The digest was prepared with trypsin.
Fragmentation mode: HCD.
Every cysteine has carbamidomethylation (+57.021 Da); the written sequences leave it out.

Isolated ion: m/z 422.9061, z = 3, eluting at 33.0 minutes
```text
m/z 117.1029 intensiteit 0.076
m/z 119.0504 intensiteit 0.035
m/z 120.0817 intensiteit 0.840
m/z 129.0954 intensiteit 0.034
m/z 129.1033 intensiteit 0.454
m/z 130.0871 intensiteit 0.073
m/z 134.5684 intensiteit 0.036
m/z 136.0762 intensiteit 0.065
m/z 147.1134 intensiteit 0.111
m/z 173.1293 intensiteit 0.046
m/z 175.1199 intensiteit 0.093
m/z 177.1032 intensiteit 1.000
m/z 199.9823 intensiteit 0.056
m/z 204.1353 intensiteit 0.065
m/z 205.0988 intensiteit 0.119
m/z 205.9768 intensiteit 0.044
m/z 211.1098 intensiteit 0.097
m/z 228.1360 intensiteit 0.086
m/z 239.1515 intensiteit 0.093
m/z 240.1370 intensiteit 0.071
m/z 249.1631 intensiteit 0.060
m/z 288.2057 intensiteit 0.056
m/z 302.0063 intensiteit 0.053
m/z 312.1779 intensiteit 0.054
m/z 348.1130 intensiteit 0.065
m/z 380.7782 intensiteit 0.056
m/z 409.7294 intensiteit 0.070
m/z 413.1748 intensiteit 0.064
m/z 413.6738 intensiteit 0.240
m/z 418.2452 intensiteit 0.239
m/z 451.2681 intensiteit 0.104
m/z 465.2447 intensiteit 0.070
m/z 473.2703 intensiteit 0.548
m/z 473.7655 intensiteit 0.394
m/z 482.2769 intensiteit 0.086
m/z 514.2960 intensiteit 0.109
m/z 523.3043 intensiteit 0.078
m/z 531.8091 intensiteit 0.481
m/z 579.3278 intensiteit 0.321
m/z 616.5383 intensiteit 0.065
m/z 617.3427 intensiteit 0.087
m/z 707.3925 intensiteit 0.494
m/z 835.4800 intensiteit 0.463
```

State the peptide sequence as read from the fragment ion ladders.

Since the precursor at m/z 422.9061 has charge 3+, its neutral mass is 1265.696 Da.

y series, read from the C-terminus, starting from water plus a proton (19.018):
y1 175.1199: +156.1021 = R
y2 288.2057: +113.0858 = L/I
y3 451.2681: +163.0624 = Y
y4 579.3278: +128.0597 = Q
y5 707.3925: +128.0647 = Q
y6 835.4800: +128.0875 = K
Taking the last y ion from MH+ leaves 431.22 = an open gap

These steps get as far as (431.22 Da)KQQYLR, leaving the gaps open. Each L may be isoleucine.

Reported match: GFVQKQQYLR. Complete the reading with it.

431.22: GFVQ, 431.217 by calculation
The peptide's calculated mass is 1265.688 Da.

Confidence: 99%
Fragment ions: 120.0817 [immonium F], 136.0762 [immonium Y], 175.1199 [y1], 177.1032 [a2], 205.0988 [b2], 228.1360 [internal VQ], 288.2057 [y2], 409.7294 [y6-NH3^2+], 418.2452 [y6^2+], 451.2681 [y3], 473.7655 [y7-NH3^2+], 482.2769 [y7^2+], 531.8091 [y8^2+], 579.3278 [y4], 707.3925 [y5], 835.4800 [y6]